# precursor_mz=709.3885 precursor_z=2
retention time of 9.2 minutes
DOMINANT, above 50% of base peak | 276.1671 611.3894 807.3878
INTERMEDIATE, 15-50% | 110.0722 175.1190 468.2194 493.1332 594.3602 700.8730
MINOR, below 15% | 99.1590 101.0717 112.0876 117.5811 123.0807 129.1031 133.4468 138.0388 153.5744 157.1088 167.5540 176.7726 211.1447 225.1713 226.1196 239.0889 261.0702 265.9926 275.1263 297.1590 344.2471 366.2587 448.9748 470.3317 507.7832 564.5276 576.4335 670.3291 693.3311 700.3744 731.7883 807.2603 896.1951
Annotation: 175.1190 [y1 +R] | 276.1671 [y2 +T] | 670.3291 [y5 +HQE] | 807.3878 [y6 +H] | 611.3894 [b5] | 157.1088 [y1-H2O] | 594.3602 [b5-NH3] | 700.8730 [p-NH3^2+] | 275.1263 [internal HH] | 101.0717 [immonium Q] | 110.0722 [immonium H] | 112.0876 [immonium R-NH3]
Likeliest peptide: RLILDHHQETR - probable
Error: +2.7 ppm; Intensity explained: 60%; Bonds covered: 4 of 10; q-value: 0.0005; From protein: Transporter (NITMOv2_1616, A0A0K2GAS0); Protein positions: 80-90; Organism: Nitrospira moscoviensis; Observed mass: 1416.762 Da

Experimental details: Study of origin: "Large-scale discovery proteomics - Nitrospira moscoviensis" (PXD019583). organism=Nitrospira moscoviensis. Experimental condition: strain: M-1; genome: NZ_CP011801.1; material: cells; medium: NOB mineral salts medium with nitrite; setting: membrane bioreactor, steady state; extract: membrane protein fraction (DDM solubilised). The enzyme used for digestion was trypsin. The instrument was Q Exactive.